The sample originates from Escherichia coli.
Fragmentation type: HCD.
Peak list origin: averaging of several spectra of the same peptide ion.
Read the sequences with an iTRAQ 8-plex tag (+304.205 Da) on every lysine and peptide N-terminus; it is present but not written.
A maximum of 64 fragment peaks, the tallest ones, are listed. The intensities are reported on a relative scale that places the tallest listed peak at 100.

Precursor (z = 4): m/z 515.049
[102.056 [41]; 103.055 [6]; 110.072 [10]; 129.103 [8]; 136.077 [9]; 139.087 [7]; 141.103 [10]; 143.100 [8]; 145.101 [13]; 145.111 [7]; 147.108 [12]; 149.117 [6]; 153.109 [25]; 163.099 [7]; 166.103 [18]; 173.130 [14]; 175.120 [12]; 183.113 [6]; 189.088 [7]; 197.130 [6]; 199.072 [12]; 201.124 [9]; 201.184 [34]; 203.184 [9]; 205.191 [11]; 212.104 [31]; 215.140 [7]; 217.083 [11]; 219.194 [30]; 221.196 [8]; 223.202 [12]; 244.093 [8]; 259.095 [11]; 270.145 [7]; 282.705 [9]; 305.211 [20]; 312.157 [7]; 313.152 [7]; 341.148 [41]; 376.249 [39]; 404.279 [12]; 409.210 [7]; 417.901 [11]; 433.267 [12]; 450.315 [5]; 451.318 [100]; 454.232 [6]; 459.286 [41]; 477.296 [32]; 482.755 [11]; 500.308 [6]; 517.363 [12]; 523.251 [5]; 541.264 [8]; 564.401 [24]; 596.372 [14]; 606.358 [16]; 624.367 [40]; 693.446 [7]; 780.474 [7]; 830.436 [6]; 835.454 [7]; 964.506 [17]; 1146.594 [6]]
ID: ATFPNELSLSELK (high)
Modifications: only the fixed ones
Monoisotopic mass: 2056.1666 Da
Explained intensity: 49%
Bond coverage: 9 of 12
Residues the ladder does not order: P4-N5, L7-L9
Peak assignments:
[102.056 [41] [Imm-E]; 103.055 [6] [?]; 110.072 [10] [?]; 129.103 [8] [?]; 136.077 [9] [?]; 139.087 [7] [?]; 141.103 [10] [?]; 143.100 [8] [?]; 145.101 [13] [?]; 145.111 [7] [?]; 147.108 [12] [?]; 149.117 [6] [?]; 153.109 [25] [?]; 163.099 [7] [?]; 166.103 [18] [?]; 173.130 [14] [?]; 175.120 [12] [?]; 183.113 [6] [?]; 189.088 [7] [?]; 197.130 [6] [?]; 199.072 [12] [?]; 201.124 [9] [?]; 201.184 [34] [?]; 203.184 [9] [?]; 205.191 [11] [?]; 212.104 [31] [?]; 215.140 [7] [?]; 217.083 [11] [?]; 219.194 [30] [?]; 221.196 [8] [?]; 223.202 [12] [?]; 244.093 [8] [?]; 259.095 [11] [?]; 270.145 [7] [?]; 282.705 [9] [y2²⁺]; 305.211 [20] [cleaved tag]; 312.157 [7] [?]; 313.152 [7] [?]; 341.148 [41] [int(PNE)]; 376.249 [39] [b1]; 404.279 [12] [?]; 409.210 [7] [?]; 417.901 [11] [?]; 433.267 [12] [?]; 450.315 [5] [?]; 451.318 [100] [y1]; 454.232 [6] [int(PNEL)]; 459.286 [41] [b2-H2O]; 477.296 [32] [b2]; 482.755 [11] [?]; 500.308 [6] [?]; 517.363 [12] [?]; 523.251 [5] [?]; 541.264 [8] [int(PNELS)]; 564.401 [24] [y2]; 596.372 [14] [a3]; 606.358 [16] [b3-H2O]; 624.367 [40] [b3]; 693.446 [7] [y3]; 780.474 [7] [y4]; 830.436 [6] [?]; 835.454 [7] [b5]; 964.506 [17] [b6]; 1146.594 [6] [b8-H2O]]